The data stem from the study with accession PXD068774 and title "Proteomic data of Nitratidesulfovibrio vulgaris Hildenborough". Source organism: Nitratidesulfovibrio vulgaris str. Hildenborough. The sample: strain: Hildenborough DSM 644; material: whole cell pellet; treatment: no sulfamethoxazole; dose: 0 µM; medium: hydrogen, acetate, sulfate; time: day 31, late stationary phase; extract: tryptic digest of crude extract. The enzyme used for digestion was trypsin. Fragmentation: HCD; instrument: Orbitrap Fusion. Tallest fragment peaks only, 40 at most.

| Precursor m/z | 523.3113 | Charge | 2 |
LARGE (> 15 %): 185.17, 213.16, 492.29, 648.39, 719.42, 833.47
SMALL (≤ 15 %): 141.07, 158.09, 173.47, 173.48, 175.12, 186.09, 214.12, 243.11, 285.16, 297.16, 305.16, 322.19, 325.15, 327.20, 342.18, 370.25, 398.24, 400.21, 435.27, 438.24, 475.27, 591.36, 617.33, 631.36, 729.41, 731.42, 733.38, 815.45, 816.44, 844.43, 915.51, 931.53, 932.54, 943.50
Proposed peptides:
* LVNAGVGIFR (99%)
Modifications: none
Chemical formula: C48H80N14O12
Theoretical neutral mass: 1044.6080 Da
Neutral mass: 1044.608 Da
Fragment matches: 833.47 -> y8, 185.17 -> a2, 648.39 -> y6, 719.42 -> y7, 492.29 -> y4, 213.16 -> b2, 816.44 -> y8-NH3, 327.20 -> b3, 932.54 -> y9, 591.36 -> y5, 186.09 -> internal NA, 158.09 -> y1-NH3, 175.12 -> y1, 243.11 -> internal NAG, 305.16 -> y2-NH3, 322.19 -> y2, 214.12 -> internal VN, 915.51 -> y9-NH3, 285.16 -> internal VNA, 631.36 -> y6-NH3, 435.27 -> y3, 342.18 -> internal VNAG, 475.27 -> y4-NH3, 438.24 -> b5-NH3, 370.25 -> a4, 398.24 -> b4